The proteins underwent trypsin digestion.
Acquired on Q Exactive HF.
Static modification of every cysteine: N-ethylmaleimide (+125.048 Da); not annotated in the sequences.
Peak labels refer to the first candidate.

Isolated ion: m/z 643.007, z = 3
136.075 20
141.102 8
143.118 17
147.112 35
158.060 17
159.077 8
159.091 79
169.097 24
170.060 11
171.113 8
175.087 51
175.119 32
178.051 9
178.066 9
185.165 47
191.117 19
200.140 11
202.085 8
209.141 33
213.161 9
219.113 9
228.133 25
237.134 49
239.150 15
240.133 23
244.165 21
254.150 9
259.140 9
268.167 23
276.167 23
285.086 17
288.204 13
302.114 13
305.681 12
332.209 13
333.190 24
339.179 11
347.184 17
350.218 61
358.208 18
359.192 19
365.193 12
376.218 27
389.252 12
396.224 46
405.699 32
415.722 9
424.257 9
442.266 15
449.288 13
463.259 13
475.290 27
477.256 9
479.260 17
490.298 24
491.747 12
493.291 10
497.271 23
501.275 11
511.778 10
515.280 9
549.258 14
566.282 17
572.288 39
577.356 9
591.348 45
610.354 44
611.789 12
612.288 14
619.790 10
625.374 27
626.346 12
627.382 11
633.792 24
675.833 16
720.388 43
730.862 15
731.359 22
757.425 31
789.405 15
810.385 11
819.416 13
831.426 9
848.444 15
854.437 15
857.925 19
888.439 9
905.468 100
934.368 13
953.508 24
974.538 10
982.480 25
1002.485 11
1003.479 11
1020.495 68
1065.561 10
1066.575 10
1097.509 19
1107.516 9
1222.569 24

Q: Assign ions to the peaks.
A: 159.091: Imm-W, 175.119: y1, 185.165: a2, 213.161: b2, 259.140: y2-NH3, 276.167: y2, 332.209: b3-H2O, 350.218: b3, 365.193: internal HVQ, 389.252: y3, 415.722: y7-H2O^2+, 449.288: b4, 490.298: y4, 493.291: internal HVQK, 511.778: b8^2+, 572.288: y14^3+, 591.348: y5, 611.789: y10^2+, 612.288: y10^2+ iso1, 675.833: y11^2+, 720.388: y6, 730.862: y12-H2O^2+, 731.359: y12-NH3^2+, 789.405: y13^2+, 831.426: y7-NH3, 848.444: y7, 857.925: y14^2+, 888.439: y8-NH3, 905.468: y8, 1002.485: y9-H2O, 1003.479: y9-NH3, 1020.495: y9, 1222.569: y10

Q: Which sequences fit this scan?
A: LVHVQKW(+15.99)DGQETTLTR (0.90)